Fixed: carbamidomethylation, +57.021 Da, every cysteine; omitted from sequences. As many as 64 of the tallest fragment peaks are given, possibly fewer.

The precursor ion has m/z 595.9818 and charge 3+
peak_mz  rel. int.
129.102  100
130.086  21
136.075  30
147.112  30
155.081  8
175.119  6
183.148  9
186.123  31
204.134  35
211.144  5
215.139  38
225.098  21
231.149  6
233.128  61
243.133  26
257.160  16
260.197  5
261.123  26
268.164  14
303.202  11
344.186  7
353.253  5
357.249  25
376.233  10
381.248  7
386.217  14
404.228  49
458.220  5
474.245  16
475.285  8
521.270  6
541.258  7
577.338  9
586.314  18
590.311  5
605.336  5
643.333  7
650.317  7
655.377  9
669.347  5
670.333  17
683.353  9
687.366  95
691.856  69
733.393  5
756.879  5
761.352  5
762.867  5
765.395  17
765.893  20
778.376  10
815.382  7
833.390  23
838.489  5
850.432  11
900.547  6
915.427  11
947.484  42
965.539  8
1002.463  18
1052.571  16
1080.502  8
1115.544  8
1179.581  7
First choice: AGKFPGLLSHQESMVGK, 99%
PTMs: none | Molecular formula: C79H128N22O23S | Error: -0.4 ppm | Share of listed intensity explained: 47% | Bonds covered: 12 of 16 | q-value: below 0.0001 | Source protein: Large ribosomal subunit protein uL1 (100115429, A0A7M7GFF0) | Taxon: Nasonia vitripennis | Precursor neutral mass: 1784.924 Da | Residues the ladder does not order: A1-K3, G6-L7, S13-M14
Fragment annotation: 129.102: y1-H2O, 130.086: y1-NH3, 147.112: y1, 186.123: y2-H2O, 204.134: y2, 257.160: b3, 268.164: int. PGL, 303.202: y3, 376.233: a4, 381.248: int. PGLL, 386.217: b4-H2O, 404.228: b4, 458.220: y8^2, 521.270: y5, 590.311: p-NH3^3, 605.336: int. PGLLSH, 643.333: y12^2, 650.317: y6, 691.856: y13^2, 756.879: y14-NH3^2, 761.352: y7-NH3, 765.395: y14^2, 765.893: y14^2 13C, 778.376: y7, 915.427: y8, 1002.463: y9, 1115.544: y10
Apparently also in the isolation window: HSQFIGYPIK [z=2] - 225.098: b2, 260.197: y2, 357.249: y3, 670.333: b6, 833.390: b7, 965.539: y8, 1052.571: y9

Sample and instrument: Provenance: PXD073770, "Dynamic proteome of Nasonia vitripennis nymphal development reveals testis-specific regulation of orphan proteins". The sample under study is from Nasonia vitripennis. The digesting enzyme was trypsin. Measured on Q Exactive HF.